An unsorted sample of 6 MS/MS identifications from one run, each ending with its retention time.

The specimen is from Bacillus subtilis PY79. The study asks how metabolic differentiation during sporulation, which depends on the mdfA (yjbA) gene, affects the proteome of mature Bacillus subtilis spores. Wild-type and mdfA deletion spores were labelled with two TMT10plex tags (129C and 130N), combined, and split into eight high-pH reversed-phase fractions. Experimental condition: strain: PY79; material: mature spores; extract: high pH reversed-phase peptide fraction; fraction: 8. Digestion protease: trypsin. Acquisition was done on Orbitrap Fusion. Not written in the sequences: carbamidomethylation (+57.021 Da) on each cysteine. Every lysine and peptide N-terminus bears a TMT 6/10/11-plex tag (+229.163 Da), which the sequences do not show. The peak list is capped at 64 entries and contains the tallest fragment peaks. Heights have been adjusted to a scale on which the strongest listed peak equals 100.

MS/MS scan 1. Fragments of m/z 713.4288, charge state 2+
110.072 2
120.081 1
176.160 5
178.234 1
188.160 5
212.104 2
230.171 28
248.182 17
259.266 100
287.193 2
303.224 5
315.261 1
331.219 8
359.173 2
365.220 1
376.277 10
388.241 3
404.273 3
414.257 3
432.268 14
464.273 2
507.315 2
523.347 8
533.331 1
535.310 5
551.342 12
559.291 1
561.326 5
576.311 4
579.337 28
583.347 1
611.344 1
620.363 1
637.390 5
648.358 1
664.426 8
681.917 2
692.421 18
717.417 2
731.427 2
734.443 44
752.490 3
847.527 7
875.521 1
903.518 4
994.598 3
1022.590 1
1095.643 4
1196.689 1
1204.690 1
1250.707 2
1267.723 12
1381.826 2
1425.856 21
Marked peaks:
  376.277 y1
  523.347 y2
  637.390 y3
  734.443 y4
  847.527 y5
  994.598 y6
  1095.643 y7
  331.219 b1
  432.268 b2
  579.337 b3
  692.421 b4
  903.518 b6
  620.363 y3-NH3
  717.417 y4-NH3
  414.257 b2-H2O
  561.326 b3-H2O
  303.224 a1
  404.273 a2
  551.342 a3
  664.426 a4
  875.521 a6
  1425.856 precursor
  212.104 internal PN
  359.173 internal PNF
  120.081 Imm-F
  230.171 cleaved tag
Possible sequences:
- TTFLPNFK 99%
Retention time: 72.2 min

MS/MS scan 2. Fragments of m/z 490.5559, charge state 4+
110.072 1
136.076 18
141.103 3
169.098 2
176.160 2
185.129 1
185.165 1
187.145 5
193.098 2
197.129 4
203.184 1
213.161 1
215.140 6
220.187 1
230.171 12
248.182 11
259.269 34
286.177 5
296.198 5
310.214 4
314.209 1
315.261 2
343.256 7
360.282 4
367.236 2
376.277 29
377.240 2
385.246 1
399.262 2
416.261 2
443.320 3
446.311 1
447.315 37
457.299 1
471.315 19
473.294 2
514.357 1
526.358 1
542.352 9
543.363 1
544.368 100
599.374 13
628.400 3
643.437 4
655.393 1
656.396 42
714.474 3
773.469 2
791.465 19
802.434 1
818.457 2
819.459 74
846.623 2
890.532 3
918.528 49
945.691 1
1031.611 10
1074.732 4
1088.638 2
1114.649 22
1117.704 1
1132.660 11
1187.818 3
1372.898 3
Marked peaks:
  376.277 y1
  447.315 y2
  544.368 y3
  643.437 y4
  714.474 y5
  343.256 b1
  471.315 b2
  542.352 b3
  599.374 b4
  656.396 b5
  819.459 b6
  918.528 b7
  1031.611 b8
  1132.660 b9
  526.358 y3-H2O
  802.434 b6-NH3
  1114.649 b9-H2O
  315.261 a1
  443.320 a2
  514.357 a3
  628.400 a5
  791.465 a6
  890.532 a7
  141.103 internal PA-CO
  169.098 internal PA
  185.129 internal IA
  185.165 internal VL-CO
  187.145 internal LT-CO
  197.129 internal VP
  213.161 internal VL
  215.140 internal LT
  286.177 internal TIA
  296.198 internal VLT-H2O
  314.209 internal VLT
  385.246 internal TIAV
  399.262 internal LTIA
  136.076 Imm-Y
  230.171 cleaved tag
Possible sequences:
- LQAGGYVLTIAVPAK 99%
Retention time: 85.7 min

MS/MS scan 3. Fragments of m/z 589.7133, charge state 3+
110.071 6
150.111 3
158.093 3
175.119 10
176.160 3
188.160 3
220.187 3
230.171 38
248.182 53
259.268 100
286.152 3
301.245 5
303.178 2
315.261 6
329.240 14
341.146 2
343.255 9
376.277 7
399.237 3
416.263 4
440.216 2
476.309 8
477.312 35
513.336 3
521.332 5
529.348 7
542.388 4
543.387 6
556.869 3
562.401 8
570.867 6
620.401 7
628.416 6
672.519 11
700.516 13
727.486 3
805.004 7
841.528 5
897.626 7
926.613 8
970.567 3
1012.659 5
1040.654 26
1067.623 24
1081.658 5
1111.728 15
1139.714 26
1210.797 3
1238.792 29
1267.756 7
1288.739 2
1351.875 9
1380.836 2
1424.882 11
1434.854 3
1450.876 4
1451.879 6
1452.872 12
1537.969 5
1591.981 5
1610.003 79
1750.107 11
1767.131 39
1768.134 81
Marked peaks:
  175.119 y1
  303.178 y3
  416.263 y4
  529.348 y5
  628.416 y6
  727.486 y7
  841.528 y8
  970.567 y9
  1067.623 y10
  1424.882 y11
  343.255 b1
  700.516 b2
  926.613 b4
  1040.654 b5
  1139.714 b6
  1238.792 b7
  1351.875 b8
  158.093 y1-NH3
  286.152 y3-NH3
  399.237 y4-NH3
  315.261 a1
  672.519 a2
  1012.659 a5
  1111.728 a6
  1210.797 a7
  1767.131 precursor
  341.146 internal PEN
  440.216 internal PENV
  230.171 cleaved tag
  1768.134 precursor iso1
Possible sequences:
- IKPENVVIIGAR 99%
Retention time: 58.2 min

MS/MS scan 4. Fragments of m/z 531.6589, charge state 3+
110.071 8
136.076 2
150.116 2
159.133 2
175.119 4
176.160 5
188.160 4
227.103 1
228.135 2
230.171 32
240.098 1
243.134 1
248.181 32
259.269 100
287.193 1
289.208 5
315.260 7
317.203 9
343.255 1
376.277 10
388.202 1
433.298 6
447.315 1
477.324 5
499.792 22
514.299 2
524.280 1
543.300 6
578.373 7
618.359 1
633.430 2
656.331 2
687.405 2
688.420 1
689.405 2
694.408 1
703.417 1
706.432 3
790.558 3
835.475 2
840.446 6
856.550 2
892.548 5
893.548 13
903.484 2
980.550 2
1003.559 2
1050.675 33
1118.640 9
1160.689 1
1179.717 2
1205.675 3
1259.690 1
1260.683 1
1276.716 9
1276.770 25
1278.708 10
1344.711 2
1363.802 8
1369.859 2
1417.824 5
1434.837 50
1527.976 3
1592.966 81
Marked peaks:
  376.277 y1
  433.298 y2
  790.558 y3
  1050.675 y5
  1179.717 y6
  1276.770 y7
  317.203 b1
  543.300 b3
  289.208 a1
  1592.966 precursor
  136.076 Imm-Y
  230.171 cleaved tag
Possible sequences:
- SPEPYKGK 99%
Retention time: 27.3 min

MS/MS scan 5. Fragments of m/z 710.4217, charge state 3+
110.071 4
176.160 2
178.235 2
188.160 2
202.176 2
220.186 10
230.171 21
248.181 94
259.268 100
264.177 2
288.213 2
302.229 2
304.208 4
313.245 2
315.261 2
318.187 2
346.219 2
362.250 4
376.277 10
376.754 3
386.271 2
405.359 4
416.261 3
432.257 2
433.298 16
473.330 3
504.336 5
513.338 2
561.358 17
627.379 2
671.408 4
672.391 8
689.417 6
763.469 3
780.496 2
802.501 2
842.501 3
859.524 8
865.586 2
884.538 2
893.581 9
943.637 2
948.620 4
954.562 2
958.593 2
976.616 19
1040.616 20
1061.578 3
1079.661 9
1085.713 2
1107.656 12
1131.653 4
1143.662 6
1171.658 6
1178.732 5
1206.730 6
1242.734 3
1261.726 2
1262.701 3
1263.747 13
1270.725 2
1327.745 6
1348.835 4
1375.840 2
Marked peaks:
  376.277 y1
  433.298 y2
  504.336 y3
  561.358 y4
  689.417 y5
  802.501 y6
  859.524 y7
  958.593 y8
  386.271 b1
  780.496 b5
  893.581 b6
  1040.616 b7
  1171.658 b8
  1270.725 b9
  1327.745 b10
  672.391 y5-NH3
  842.501 y7-NH3
  763.469 b5-NH3
  976.616 b7-CH4SO
  1107.656 b8-CH4SO
  1206.730 b9-CH4SO
  1263.747 b10-CH4SO
  865.586 a6
  1143.662 a8
  1242.734 a9
  230.171 cleaved tag
Possible sequences:
- RPPTVIM[Oxidation]MVGLQGAGK 85%
Retention time: 64.6 min

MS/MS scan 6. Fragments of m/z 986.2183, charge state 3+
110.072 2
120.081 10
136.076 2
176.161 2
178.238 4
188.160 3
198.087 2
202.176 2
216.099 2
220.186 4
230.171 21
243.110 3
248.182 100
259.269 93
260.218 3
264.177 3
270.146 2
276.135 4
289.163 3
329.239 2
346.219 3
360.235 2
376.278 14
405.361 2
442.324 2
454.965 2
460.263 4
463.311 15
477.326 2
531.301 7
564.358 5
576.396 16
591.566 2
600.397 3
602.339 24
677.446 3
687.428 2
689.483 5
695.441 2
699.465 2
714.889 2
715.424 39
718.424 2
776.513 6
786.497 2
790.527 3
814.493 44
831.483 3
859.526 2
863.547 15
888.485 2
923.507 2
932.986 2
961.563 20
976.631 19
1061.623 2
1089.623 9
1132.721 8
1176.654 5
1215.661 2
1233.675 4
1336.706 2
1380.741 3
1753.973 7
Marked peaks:
  376.278 y1
  463.311 y2
  576.396 y3
  689.483 y4
  776.513 y5
  863.547 y6
  976.631 y7
  1132.721 y9
  460.263 b2
  531.301 b3
  602.339 b4
  715.424 b5
  814.493 b6
  961.563 b7
  1089.623 b8
  1176.654 b9
  1233.675 b10
  1380.741 b11
  1215.661 b10-H2O
  687.428 a5
  786.497 a6
  1061.623 a8
  198.087 internal QS-H2O
  216.099 internal QS
  243.110 internal NQ
  276.135 internal FQ
  120.081 Imm-F
  230.171 cleaved tag
Possible sequences:
- TEAALVFQSGFTTNQGVLSSILSK 99%
Retention time: 108.9 min